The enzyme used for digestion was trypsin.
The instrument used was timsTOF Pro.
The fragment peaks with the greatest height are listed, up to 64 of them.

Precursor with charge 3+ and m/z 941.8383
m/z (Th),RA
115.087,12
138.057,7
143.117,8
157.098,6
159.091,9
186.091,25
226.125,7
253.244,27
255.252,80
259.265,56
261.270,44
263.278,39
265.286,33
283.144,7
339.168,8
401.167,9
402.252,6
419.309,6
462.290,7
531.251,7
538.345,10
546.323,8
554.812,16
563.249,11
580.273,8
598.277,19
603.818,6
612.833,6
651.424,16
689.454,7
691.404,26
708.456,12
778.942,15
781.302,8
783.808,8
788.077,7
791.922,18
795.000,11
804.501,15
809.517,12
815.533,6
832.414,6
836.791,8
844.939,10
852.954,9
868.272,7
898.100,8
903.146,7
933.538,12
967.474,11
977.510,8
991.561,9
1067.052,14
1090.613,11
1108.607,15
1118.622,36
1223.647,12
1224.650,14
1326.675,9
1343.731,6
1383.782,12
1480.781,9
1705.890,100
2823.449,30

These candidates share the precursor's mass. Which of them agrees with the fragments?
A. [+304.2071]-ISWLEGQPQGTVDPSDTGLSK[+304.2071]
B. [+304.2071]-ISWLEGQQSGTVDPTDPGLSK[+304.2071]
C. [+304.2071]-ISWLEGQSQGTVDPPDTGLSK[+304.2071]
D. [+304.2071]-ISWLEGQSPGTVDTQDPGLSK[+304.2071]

[+304.2071]-ISWLEGQPQGTVDPSDTGLSK[+304.2071], labeled A. Matches (b and y ions) = 15 for A, 9 for B, 10 for C and 9 for D.

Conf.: almost certain, 99%
Peak identities:
immonium W: 159.091
internal PSDT: 401.167
y2: 538.345
y8++: 554.812
y9-NH3++: 603.818
y3: 651.424
b3: 691.404
y4: 708.456
b4: 804.501
y5: 809.517
y14-NH3++: 844.939
b5: 933.538
y18++: 1067.052
y8-H2O: 1090.613
y8: 1108.607
b7: 1118.622
y9: 1223.647
y9 isotope: 1224.650
b9: 1343.731
y12: 1480.781
y14: 1705.890